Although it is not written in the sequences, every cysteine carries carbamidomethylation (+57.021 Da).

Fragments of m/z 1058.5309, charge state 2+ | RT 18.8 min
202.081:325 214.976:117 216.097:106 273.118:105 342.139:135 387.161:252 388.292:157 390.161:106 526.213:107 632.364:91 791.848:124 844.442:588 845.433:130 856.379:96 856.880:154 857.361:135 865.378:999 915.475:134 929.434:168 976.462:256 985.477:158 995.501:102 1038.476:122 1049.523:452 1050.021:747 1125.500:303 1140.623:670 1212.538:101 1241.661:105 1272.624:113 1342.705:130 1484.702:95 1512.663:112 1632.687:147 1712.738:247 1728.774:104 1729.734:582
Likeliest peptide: AGQGTGNTSTTPKAPDEDKIK (prob. 90%)
Molecular formula: C87H146N26O35
Error: +1.3 ppm
Bond coverage: 8 of 20
Observed mass: 2115.047 Da
Identified fragments: 1050.021 = prec-NH3^2, 1140.623 = y10, 844.442 = y7, 1049.523 = prec-H2O^2, 976.462 = b20-H2O^2, 985.477 = b20^2, 388.292 = y3, 856.880 = b18-NH3^2 M+1, 857.361 = b10-H2O, 915.475 = y8, 1342.705 = y12, 1272.624 = b14, 216.097 = int(NT), 1241.661 = y11, 273.118 = int(TGN), 1728.774 = b18, 856.379 = b18-NH3^2, 1484.702 = b16, 632.364 = y5

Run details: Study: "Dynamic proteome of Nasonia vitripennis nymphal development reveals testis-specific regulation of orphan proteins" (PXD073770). Source species: Nasonia vitripennis. The peptides result from digestion with trypsin. Instrument | Q Exactive HF.